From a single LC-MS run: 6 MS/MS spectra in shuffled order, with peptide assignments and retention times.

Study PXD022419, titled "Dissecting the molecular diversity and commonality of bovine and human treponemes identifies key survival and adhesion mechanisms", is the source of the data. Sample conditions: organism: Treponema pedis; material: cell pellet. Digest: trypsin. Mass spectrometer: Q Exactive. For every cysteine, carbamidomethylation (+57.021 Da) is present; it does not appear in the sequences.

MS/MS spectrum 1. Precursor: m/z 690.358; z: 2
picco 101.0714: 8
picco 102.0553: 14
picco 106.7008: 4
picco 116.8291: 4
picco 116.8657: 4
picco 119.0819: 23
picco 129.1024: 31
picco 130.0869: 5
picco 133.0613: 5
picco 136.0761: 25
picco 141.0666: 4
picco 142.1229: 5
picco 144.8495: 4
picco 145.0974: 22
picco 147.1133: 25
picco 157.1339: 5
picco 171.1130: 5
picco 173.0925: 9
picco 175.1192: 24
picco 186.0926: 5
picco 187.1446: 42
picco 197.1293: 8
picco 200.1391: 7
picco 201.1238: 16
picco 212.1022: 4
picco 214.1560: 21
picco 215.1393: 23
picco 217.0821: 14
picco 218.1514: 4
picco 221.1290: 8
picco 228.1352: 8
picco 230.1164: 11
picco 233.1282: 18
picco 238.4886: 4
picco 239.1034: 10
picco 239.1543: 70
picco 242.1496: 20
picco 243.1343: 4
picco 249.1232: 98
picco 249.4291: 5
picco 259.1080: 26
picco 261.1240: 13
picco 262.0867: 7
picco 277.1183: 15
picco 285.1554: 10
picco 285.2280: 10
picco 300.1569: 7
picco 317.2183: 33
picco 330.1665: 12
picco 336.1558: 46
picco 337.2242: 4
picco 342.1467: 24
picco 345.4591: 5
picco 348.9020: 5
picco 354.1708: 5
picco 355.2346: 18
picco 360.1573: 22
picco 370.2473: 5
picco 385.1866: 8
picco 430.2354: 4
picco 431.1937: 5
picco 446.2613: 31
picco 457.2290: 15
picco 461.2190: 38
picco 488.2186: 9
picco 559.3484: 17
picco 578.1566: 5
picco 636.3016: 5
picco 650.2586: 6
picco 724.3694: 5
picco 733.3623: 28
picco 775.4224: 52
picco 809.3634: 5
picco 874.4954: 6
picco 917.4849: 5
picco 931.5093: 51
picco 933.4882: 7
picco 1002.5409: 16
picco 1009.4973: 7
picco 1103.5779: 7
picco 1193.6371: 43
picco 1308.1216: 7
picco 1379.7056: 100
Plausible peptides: {"EFTAGVSEIEGLK": "confident"}
Ions assigned:
mz,ion
147.1133,y1
317.2183,y3
446.2613,y4
559.3484,y5
775.4224,y7
874.4954,y8
931.5093,y9
1002.5409,y10
1103.5779,y11
277.1183,b2
129.1024,y1-18
130.0869,y1-17
259.1080,b2-18
360.1573,b3-18
431.1937,b4-18
488.2186,b5-18
102.0553,a1
249.1232,a2
1379.7056,p
228.1352,internal AGV
300.1569,internal IEG
330.1665,internal SEI
RT (min): 48.7

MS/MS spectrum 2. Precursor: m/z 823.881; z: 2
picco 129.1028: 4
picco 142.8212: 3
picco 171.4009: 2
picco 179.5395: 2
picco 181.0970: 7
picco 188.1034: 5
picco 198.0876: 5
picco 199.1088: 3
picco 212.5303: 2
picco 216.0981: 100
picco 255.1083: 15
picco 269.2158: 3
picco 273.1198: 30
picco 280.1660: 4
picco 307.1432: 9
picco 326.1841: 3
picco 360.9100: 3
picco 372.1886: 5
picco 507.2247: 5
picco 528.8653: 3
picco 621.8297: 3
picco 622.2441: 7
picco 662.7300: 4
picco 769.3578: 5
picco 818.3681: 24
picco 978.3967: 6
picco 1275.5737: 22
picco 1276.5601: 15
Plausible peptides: {"NTGVPTVCPVDAECK": "confident"}
Ions assigned:
mz,ion
307.1432,y2
507.2247,y4
622.2441,y5
818.3681,y7
978.3967,y8
1275.5737,y11
216.0981,b2
273.1198,b3
372.1886,b4
129.1028,y1-18
198.0876,b2-18
255.1083,b3-18
188.1034,a2
181.0970,internal PT-18
199.1088,internal PT
RT (min): 35.3

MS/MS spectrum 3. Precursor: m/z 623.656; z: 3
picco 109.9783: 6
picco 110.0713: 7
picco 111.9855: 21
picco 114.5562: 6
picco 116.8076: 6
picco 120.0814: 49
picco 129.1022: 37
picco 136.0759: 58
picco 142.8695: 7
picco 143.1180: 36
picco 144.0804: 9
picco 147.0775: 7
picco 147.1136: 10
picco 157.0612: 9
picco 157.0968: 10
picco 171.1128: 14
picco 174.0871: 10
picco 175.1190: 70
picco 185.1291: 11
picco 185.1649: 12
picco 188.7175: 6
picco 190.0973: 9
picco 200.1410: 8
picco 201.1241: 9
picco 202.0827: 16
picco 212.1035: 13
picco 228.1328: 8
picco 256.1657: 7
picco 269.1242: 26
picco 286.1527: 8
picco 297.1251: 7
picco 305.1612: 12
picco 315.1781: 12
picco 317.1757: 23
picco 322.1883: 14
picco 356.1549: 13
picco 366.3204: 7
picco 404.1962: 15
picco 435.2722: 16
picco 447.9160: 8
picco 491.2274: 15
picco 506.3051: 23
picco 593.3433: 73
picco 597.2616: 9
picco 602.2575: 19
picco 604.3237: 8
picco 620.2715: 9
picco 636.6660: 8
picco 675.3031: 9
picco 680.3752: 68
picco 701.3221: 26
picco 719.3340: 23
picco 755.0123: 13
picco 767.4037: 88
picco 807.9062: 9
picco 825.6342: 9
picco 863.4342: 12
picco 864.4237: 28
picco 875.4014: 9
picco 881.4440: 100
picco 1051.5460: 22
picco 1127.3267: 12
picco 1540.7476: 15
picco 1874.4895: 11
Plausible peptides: {"SPNGYTVVGINSSSAIFR": "confident"}
Ions assigned:
mz,ion
175.1190,y1
322.1883,y2
435.2722,y3
506.3051,y4
593.3433,y5
680.3752,y6
767.4037,y7
881.4440,y8
1051.5460,y10
356.1549,b4
620.2715,b6
719.3340,b7
305.1612,y2-17
863.4342,y8-18
864.4237,y8-17
602.2575,b6-18
701.3221,b7-18
157.0968,a2
143.1180,internal GI-28
171.1128,internal GI
174.0871,internal NS-28
185.1291,internal AI
200.1410,internal IN-28
201.1241,internal TV
202.0827,internal NS
212.1035,internal PN
228.1328,internal IN
256.1657,internal VVG
269.1242,internal PNG
120.0814,F immonium
136.0759,Y immonium
RT (min): 53.0

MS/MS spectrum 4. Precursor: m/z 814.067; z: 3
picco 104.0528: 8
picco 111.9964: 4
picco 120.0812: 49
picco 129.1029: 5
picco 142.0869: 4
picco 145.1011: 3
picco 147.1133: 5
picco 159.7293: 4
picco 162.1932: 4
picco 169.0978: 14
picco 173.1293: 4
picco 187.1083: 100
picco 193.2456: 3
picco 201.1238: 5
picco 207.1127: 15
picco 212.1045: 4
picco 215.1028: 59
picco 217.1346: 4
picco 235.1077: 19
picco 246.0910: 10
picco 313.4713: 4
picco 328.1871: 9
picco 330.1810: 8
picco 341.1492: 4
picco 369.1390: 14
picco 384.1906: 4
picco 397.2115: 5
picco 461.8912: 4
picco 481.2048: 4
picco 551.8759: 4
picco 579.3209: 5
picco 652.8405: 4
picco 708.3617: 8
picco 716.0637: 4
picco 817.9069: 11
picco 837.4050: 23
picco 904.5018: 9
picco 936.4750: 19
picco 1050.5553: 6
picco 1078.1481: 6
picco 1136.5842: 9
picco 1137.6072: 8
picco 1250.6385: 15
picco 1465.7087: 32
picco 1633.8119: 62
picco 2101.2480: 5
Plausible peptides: {"DVLSFMNPASQNSLVEEFREK": "confident"}
Ions assigned:
mz,ion
147.1133,y1
579.3209,y4
708.3617,y5
837.4050,y6
936.4750,y7
1136.5842,y9
1250.6385,y10
1465.7087,y12
1633.8119,y14
215.1028,b2
328.1871,b3
129.1029,y1-18
397.2115,b4-18
187.1083,a2
169.0978,internal PA
173.1293,internal LS-28
201.1238,internal LS
207.1127,internal SF-28
235.1077,internal SF
246.0910,internal MN
104.0528,M immonium
120.0812,F immonium
RT (min): 64.9

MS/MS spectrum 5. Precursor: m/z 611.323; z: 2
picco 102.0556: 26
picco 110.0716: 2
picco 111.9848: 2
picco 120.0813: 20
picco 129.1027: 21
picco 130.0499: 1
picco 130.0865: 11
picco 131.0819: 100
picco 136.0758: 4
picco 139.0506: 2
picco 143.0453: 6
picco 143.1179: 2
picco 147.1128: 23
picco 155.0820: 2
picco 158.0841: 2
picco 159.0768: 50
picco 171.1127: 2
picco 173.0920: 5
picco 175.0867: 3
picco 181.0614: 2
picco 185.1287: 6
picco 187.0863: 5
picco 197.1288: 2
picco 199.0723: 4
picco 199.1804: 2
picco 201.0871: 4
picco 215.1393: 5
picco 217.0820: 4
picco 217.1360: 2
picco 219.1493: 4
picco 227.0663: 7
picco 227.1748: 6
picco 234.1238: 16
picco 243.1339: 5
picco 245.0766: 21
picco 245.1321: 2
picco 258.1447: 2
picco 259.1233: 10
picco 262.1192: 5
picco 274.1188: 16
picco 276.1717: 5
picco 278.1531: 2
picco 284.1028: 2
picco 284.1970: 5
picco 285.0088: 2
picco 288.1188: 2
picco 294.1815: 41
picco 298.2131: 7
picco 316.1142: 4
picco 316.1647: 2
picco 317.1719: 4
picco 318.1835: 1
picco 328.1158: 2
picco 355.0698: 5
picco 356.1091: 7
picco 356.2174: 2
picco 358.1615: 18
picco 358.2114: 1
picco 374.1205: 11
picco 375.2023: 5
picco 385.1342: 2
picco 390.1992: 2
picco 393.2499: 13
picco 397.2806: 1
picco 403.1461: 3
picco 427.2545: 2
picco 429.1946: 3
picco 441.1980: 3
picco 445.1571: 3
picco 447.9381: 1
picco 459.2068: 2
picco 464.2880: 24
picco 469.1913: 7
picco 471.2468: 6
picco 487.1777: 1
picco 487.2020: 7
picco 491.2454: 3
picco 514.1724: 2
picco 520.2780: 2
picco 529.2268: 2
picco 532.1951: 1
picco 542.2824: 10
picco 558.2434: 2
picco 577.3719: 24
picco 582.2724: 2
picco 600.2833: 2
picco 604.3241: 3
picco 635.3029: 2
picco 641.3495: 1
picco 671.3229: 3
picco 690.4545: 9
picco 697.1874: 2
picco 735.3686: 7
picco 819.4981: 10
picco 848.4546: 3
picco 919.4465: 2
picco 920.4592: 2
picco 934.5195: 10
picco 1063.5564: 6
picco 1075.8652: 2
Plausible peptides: {"SAEDEIIAVFK": "confident"}
Ions assigned:
mz,ion
147.1128,y1
294.1815,y2
393.2499,y3
464.2880,y4
577.3719,y5
690.4545,y6
819.4981,y7
934.5195,y8
159.0768,b2
288.1188,b3
403.1461,b4
129.1027,y1-18
130.0865,y1-17
276.1717,y2-18
385.1342,b4-18
131.0819,a2
143.1179,internal AV-28
171.1127,internal AV
173.0920,internal AE-28
185.1287,internal IA
199.1804,internal II-28
201.0871,internal AE
215.1393,internal EI-28
217.0820,internal ED-28
227.0663,internal ED-18
227.1748,internal II
243.1339,internal EI
245.0766,internal ED
284.1970,internal IAV
298.2131,internal IIA
316.1142,internal AED
318.1835,internal AVF
356.1091,internal EDE-18
356.2174,internal EII
358.1615,internal DEI
374.1205,internal EDE
397.2806,internal IIAV
427.2545,internal EIIA
445.1571,internal AEDE
471.2468,internal DEII
487.2020,internal EDEI
102.0556,E immonium
120.0813,F immonium
Likely also present: NFLLMLTNEK/2 at m/z 611.83, with b2 262.1192, b3 375.2023, y3 390.1992, y4 491.2454, y6 735.3686, y7 848.4546
RT (min): 58.8

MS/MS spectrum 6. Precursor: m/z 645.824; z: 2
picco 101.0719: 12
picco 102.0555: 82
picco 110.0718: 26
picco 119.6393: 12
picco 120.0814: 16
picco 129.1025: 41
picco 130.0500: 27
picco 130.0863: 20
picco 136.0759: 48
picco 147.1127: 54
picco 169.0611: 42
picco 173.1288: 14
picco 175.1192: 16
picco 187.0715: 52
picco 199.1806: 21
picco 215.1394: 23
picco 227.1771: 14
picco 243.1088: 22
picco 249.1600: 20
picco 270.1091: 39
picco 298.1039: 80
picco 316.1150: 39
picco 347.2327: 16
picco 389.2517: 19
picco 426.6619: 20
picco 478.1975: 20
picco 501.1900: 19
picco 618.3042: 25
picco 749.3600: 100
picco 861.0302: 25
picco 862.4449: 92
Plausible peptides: {"EGEILNQCSLK": "confident"}
Ions assigned:
mz,ion
147.1127,y1
347.2327,y3
749.3600,y6
862.4449,y7
187.0715,b2
316.1150,b3
129.1025,y1-18
130.0863,y1-17
169.0611,b2-18
298.1039,b3-18
102.0555,a1
199.1806,internal IL-28
227.1771,internal IL
243.1088,internal NQ
101.0719,Q immonium
RT (min): 34.2